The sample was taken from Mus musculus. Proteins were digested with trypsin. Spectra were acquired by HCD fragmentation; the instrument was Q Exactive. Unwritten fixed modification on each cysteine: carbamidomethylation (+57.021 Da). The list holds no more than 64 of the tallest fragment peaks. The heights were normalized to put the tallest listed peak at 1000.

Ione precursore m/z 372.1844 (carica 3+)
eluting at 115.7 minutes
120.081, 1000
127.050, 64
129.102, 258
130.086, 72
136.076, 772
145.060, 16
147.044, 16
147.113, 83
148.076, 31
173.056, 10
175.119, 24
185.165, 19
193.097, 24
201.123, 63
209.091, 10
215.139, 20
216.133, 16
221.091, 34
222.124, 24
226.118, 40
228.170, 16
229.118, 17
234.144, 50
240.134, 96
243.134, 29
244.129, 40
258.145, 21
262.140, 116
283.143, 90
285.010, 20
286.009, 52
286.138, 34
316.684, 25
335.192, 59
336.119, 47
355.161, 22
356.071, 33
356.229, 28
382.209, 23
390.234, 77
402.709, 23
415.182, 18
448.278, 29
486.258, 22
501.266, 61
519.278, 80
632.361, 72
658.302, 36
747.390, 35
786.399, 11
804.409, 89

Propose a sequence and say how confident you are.
FYGDLEKDK, 0.99

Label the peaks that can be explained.
120.081: imm. F
129.102: y1-H2O
130.086: y1-NH3
136.076: imm. Y
145.060: int. GD-CO
147.113: y1
173.056: int. GD
193.097: int. YG-CO
201.123: int. DL-CO
215.139: int. LE-CO
221.091: int. YG
229.118: int. DL
240.134: int. EK-H2O
243.134: int. LE
244.129: y2-H2O
258.145: int. EK
262.140: y2
283.143: a2
286.138: int. GDL
316.684: y5^2
336.119: int. YGD
390.234: y3
402.709: y7^2
415.182: int. GDLE
486.258: int. DLEK
501.266: y4-H2O
519.278: y4
632.361: y5
747.390: y6
786.399: y7-H2O
804.409: y7